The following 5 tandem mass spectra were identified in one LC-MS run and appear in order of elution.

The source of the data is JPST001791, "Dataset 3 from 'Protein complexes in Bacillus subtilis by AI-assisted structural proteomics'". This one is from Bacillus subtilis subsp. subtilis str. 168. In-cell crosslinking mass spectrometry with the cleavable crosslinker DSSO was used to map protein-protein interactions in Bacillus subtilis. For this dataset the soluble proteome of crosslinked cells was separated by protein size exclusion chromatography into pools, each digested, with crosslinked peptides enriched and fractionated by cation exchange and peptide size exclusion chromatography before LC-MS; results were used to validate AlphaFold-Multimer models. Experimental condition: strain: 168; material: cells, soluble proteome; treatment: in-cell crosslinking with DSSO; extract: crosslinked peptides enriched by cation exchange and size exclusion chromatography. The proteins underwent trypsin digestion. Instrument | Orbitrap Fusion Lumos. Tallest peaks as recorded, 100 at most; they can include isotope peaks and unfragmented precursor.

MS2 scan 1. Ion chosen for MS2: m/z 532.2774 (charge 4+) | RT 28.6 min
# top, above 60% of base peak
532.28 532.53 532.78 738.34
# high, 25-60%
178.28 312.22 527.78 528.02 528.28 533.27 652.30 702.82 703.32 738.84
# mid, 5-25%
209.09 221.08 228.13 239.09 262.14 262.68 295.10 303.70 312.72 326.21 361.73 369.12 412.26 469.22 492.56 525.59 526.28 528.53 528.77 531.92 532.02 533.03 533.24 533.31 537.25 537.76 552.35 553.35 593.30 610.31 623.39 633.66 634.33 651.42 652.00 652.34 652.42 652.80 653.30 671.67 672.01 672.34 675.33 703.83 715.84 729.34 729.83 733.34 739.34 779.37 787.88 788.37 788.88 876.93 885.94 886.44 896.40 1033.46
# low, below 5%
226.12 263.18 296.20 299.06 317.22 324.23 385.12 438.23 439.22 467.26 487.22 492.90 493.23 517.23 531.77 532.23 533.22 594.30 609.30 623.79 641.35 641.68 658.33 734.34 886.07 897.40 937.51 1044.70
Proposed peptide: LNKPVVATGNVHYLNDEDK
Estimated confidence: 99%
Lower-ranked matches: -
Modified residues: none; Taxon: Bacillus subtilis; Order not shown by the fragments: P4-V5, N10-V11, L14-E17, D18-K19
Peak identities:
262.14 → y2
733.34 → y6
896.40 → y7
1033.46 → y8
517.23 → y8^2
623.79 → y10^2
652.30 → y11^2
702.82 → y12^2
738.34 → y13^2
492.56 → y13^3
787.88 → y14^2
525.59 → y14^3
885.94 → y16^2
633.66 → y17^3
671.67 → y18^3
228.13 → b2
552.35 → b5
651.42 → b6
326.21 → b6^2
361.73 → b7^2
412.26 → b8^2
729.34 → y13-H2O^2
779.37 → y14-NH3^2
876.93 → y16-H2O^2
527.78 → prec-H2O^4
528.02 → prec-NH3^4
532.28 → prec^4
296.20 → PVV internal
492.90 → y13^3 M+1
493.23 → y13^3 M+2
528.28 → prec-NH3^4 M+1
528.53 → prec-NH3^4 M+2
528.77 → prec-NH3^4 M+3
532.53 → prec^4 M+1
532.78 → prec^4 M+2
533.03 → prec^4 M+3
553.35 → b5 M+1
652.80 → y11^2 M+1
653.30 → y11^2 M+2
672.01 → y18^3 M+1
672.34 → y18^3 M+2
703.32 → y12^2 M+1
703.83 → y12^2 M+2
729.83 → y13-H2O^2 M+1
734.34 → y6 M+1
738.84 → y13^2 M+1
739.34 → y13^2 M+2
788.37 → y14^2 M+1
788.88 → y14^2 M+2
886.44 → y16^2 M+1
897.40 → y7 M+1

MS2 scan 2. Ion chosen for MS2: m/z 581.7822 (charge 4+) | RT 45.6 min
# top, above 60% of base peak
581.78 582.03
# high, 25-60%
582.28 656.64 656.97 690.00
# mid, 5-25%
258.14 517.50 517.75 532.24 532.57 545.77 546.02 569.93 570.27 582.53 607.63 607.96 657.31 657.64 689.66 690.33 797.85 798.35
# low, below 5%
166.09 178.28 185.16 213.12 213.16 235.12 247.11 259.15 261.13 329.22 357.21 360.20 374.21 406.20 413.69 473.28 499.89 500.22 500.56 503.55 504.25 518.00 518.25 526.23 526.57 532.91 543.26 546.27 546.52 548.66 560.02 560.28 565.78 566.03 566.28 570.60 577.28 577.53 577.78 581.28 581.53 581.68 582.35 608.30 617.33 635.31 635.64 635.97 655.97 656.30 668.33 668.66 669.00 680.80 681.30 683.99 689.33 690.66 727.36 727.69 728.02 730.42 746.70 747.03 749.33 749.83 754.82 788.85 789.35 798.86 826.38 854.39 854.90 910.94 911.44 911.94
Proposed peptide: SGLVM[+15.9949]LLPHGYEGQGPEHSSGR
Estimated confidence: 99%
Lower-ranked matches: -
Modified residues: oxidation on M5; Taxon: Bacillus subtilis; Order not shown by the fragments: G10-Q14, G15-E17, S19-R22
Peak identities:
406.20 → y4
543.26 → y5
826.38 → y8
413.69 → y8^2
680.80 → y13^2
749.33 → y14^2
499.89 → y14^3
797.85 → y15^2
532.24 → y15^3
854.39 → y16^2
569.93 → y16^3
910.94 → y17^2
607.63 → y17^3
656.64 → y18^3
689.66 → y19^3
517.50 → y19^4
727.36 → y20^3
545.77 → y20^4
560.02 → y21^4
258.14 → b3
357.21 → b4
504.25 → b5
617.33 → b6
730.42 → b7
526.23 → y5-NH3
788.85 → y15-H2O^2
329.22 → a4
565.78 → prec-CH4SO^4
577.28 → prec-H2O^4
577.53 → prec-NH3^4
581.78 → prec^4
185.16 → LV-CO internal
213.16 → LV internal
235.12 → PH internal
247.11 → VM[+15.9949] internal
261.13 → M[+15.9949]L internal
360.20 → LVM[+15.9949] internal
374.21 → M[+15.9949]LL internal
473.28 → LVM[+15.9949]L internal
259.15 → b3 M+1
500.22 → y14^3 M+1
500.56 → y14^3 M+2
517.75 → y19^4 M+1
518.00 → y19^4 M+2
518.25 → y19^4 M+3
532.57 → y15^3 M+1
532.91 → y15^3 M+2
546.02 → y20^4 M+1
546.27 → y20^4 M+2
546.52 → y20^4 M+3
560.28 → y21^4 M+1
566.03 → prec-CH4SO^4 M+1
566.28 → prec-CH4SO^4 M+2
570.27 → y16^3 M+1
570.60 → y16^3 M+2
577.78 → prec-NH3^4 M+1
582.03 → prec^4 M+1
582.28 → prec^4 M+2
582.53 → prec^4 M+3
607.96 → y17^3 M+1
608.30 → y17^3 M+2
656.97 → y18^3 M+1
657.31 → y18^3 M+2
657.64 → y18^3 M+3
681.30 → y13^2 M+1
690.00 → y19^3 M+1
690.33 → y19^3 M+2
690.66 → y19^3 M+3
727.69 → y20^3 M+1
728.02 → y20^3 M+2
749.83 → y14^2 M+1
789.35 → y15-H2O^2 M+1
798.35 → y15^2 M+1
798.86 → y15^2 M+2
854.90 → y16^2 M+1
911.44 → y17^2 M+1
911.94 → y17^2 M+2

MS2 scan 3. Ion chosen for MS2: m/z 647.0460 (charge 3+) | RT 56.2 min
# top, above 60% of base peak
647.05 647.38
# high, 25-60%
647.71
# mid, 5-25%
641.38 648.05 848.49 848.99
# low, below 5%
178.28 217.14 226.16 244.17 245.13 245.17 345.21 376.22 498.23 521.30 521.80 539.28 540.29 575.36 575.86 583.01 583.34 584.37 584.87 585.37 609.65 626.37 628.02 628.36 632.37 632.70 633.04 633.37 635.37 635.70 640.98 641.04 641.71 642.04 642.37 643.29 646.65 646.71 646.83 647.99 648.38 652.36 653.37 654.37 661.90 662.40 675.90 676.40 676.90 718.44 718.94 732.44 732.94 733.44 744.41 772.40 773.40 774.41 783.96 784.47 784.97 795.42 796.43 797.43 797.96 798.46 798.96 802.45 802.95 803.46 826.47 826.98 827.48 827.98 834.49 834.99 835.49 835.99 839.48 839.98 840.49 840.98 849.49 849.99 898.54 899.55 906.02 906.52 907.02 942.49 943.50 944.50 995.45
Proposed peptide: MLLREEIRPLVIMTPK
Estimated confidence: 99%
Lower-ranked matches: -
Modified residues: none; Taxon: Bacillus subtilis; Order not shown by the fragments: M1-L2, L3-E6, I7-R8, P9-L10, P15-K16
Peak identities:
244.17 → y2
345.21 → y3
898.54 → y8
584.37 → y10^2
245.13 → b2
772.40 → b6
521.30 → b8^2
626.37 → b10^2
675.90 → b11^2
732.44 → b12^2
797.96 → b13^2
848.49 → b14^2
226.16 → y2-H2O
575.36 → y10-H2O^2
839.48 → b14-H2O^2
217.14 → a2
744.41 → a6
641.04 → prec-H2O^3
647.05 → prec^3
245.17 → y2 M+1
521.80 → b8^2 M+1
575.86 → y10-H2O^2 M+1
584.87 → y10^2 M+1
585.37 → y10^2 M+2
641.38 → prec-H2O^3 M+1
641.71 → prec-H2O^3 M+2
642.04 → prec-H2O^3 M+3
647.38 → prec^3 M+1
647.71 → prec^3 M+2
648.05 → prec^3 M+3
676.40 → b11^2 M+1
676.90 → b11^2 M+2
732.94 → b12^2 M+1
733.44 → b12^2 M+2
773.40 → b6 M+1
774.41 → b6 M+2
798.46 → b13^2 M+1
798.96 → b13^2 M+2
839.98 → b14-H2O^2 M+1
840.49 → b14-H2O^2 M+2
840.98 → b14-H2O^2 M+3
848.99 → b14^2 M+1
849.49 → b14^2 M+2
849.99 → b14^2 M+3
899.55 → y8 M+1

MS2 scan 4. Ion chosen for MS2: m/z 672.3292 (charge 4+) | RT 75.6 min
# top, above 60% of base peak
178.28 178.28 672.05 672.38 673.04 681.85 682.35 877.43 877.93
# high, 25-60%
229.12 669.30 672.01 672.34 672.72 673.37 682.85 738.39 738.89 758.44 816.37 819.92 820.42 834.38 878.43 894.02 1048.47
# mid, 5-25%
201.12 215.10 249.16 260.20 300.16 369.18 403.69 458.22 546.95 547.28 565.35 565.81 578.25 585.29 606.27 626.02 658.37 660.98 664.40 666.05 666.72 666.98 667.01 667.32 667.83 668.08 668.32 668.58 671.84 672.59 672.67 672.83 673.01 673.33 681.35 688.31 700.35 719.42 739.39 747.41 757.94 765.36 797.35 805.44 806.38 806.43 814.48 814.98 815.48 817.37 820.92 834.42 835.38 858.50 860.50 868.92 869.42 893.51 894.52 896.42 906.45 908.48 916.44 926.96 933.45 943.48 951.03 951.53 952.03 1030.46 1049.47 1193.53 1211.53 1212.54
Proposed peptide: EAVHSYFVDYINQNTVFFHDLK
Estimated confidence: 90%
Lower-ranked matches: -
Modified residues: none; Order not shown by the fragments: E1-V3, H4-F7, N12-V16, F17-D20, L21-K22
Peak identities:
260.20 → y2
806.43 → y6
681.85 → y11^2
738.39 → y12^2
819.92 → y13^2
546.95 → y13^3
877.43 → y14^2
585.29 → y14^3
926.96 → y15^2
300.16 → b3
834.38 → b7
933.45 → b8
1048.47 → b9
1211.53 → b10
606.27 → b10^2
868.92 → y14-NH3^2
669.30 → b6-H2O
816.37 → b7-H2O
458.22 → b8-H2O^2
1030.46 → b9-H2O
1193.53 → b10-H2O
806.38 → a7
667.83 → prec-H2O^4
668.08 → prec-NH3^4
547.28 → y13^3 M+1
668.32 → prec-NH3^4 M+1
668.58 → prec-NH3^4 M+2
682.35 → y11^2 M+1
682.85 → y11^2 M+2
738.89 → y12^2 M+1
739.39 → y12^2 M+2
817.37 → b7-H2O M+1
820.42 → y13^2 M+1
820.92 → y13^2 M+2
835.38 → b7 M+1
869.42 → y14-NH3^2 M+1
877.93 → y14^2 M+1
878.43 → y14^2 M+2
1049.47 → b9 M+1
1212.54 → b10 M+1

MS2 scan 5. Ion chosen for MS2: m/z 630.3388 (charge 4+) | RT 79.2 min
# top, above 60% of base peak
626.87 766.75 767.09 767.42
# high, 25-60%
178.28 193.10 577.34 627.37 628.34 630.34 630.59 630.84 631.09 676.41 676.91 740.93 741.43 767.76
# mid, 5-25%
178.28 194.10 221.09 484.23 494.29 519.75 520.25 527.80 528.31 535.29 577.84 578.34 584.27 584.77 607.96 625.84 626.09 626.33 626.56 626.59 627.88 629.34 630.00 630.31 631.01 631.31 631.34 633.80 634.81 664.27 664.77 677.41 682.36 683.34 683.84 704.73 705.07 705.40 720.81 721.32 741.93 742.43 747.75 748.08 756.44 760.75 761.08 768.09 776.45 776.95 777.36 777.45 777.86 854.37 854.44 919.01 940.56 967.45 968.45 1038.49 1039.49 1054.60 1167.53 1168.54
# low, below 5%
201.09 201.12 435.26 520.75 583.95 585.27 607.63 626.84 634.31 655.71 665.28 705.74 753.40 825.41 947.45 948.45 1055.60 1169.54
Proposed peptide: GYGEFKGDLAEVVVNALKPIQDR
Estimated confidence: 99%
Lower-ranked matches: -
Modified residues: none; Taxon: Bacillus subtilis; Order not shown by the fragments: G1-Y2, G7-D8, P19-R23
Peak identities:
628.34 → y5
756.44 → y6
435.26 → y7^2
940.56 → y8
1054.60 → y9
527.80 → y9^2
577.34 → y10^2
626.87 → y11^2
676.41 → y12^2
740.93 → y13^2
494.29 → y13^3
776.45 → y14^2
919.01 → y17^2
655.71 → y18^3
704.73 → y19^3
747.75 → y20^3
766.75 → y21^3
221.09 → b2
854.37 → b8
967.45 → b9
484.23 → b9^2
1038.49 → b10
519.75 → b10^2
1167.53 → b11
584.27 → b11^2
633.80 → b12^2
683.34 → b13^2
825.41 → b16^2
193.10 → a2
625.84 → prec-H2O^4
626.09 → prec-NH3^4
630.34 → prec^4
201.09 → AE internal
194.10 → a2 M+1
520.25 → b10^2 M+1
520.75 → b10^2 M+2
528.31 → y9^2 M+1
577.84 → y10^2 M+1
578.34 → y10^2 M+2
584.77 → b11^2 M+1
585.27 → b11^2 M+2
626.33 → prec-NH3^4 M+1
626.59 → prec-NH3^4 M+2
626.84 → prec-NH3^4 M+3
627.37 → y11^2 M+1
627.88 → y11^2 M+2
629.34 → y5 M+1
630.59 → prec^4 M+1
630.84 → prec^4 M+2
631.09 → prec^4 M+3
634.31 → b12^2 M+1
634.81 → b12^2 M+2
676.91 → y12^2 M+1
677.41 → y12^2 M+2
683.84 → b13^2 M+1
705.07 → y19^3 M+1
705.40 → y19^3 M+2
705.74 → y19^3 M+3
741.43 → y13^2 M+1
741.93 → y13^2 M+2
742.43 → y13^2 M+3
748.08 → y20^3 M+1
767.09 → y21^3 M+1
767.42 → y21^3 M+2
767.76 → y21^3 M+3
776.95 → y14^2 M+1
777.45 → y14^2 M+2
968.45 → b9 M+1
1039.49 → b10 M+1
1055.60 → y9 M+1
1168.54 → b11 M+1
1169.54 → b11 M+2